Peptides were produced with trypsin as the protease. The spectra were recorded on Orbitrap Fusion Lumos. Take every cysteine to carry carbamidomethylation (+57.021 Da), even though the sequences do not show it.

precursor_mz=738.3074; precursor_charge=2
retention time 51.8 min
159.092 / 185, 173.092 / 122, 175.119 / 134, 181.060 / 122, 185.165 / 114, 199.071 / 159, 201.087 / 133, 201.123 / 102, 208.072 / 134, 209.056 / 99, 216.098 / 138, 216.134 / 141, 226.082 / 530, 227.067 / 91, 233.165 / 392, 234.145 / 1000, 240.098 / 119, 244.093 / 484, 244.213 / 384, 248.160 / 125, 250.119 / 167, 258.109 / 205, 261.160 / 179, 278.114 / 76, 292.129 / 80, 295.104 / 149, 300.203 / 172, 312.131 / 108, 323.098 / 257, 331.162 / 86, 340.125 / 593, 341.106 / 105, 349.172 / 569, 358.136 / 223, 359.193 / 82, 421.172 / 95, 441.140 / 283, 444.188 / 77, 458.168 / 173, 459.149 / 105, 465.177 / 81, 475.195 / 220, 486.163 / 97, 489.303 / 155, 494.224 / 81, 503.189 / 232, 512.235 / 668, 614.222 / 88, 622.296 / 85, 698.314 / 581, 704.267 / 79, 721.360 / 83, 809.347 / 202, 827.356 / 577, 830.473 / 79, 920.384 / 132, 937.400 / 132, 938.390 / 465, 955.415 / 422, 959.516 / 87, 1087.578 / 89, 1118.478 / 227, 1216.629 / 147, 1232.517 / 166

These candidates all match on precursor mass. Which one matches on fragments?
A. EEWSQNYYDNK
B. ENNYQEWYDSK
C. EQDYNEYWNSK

Answer: B
Per candidate, the matched b and y ions number 1 for A, 10 for B and 3 for C.

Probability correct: 0.99
Peak labels:
ion	m/z
y2+	234.145
y4+	512.235
b3-H2O+	340.125
y5+	698.314
y6+	827.356
y3+	349.172
b2-H2O+	226.082
b2+	244.093
y7-NH3+	938.390
y7+	955.415
b4-H2O+	503.189
y8+	1118.478
b3+	358.136
internal-QE	258.109
y6-H2O+	809.347
imm W	159.092
internal-NY-CO	250.119
y9+	1232.517
y2-H2O+	216.134
a2+	216.098
y7-H2O+	937.400
internal-QE-H2O	240.098
b3-NH3+	341.106
internal-YQE	421.172
b2-NH3+	227.067
y3-H2O+	331.162
internal-WYD	465.177
y4-H2O+	494.224
internal-YQ	292.129
internal-QEW	444.188
internal-NY	278.114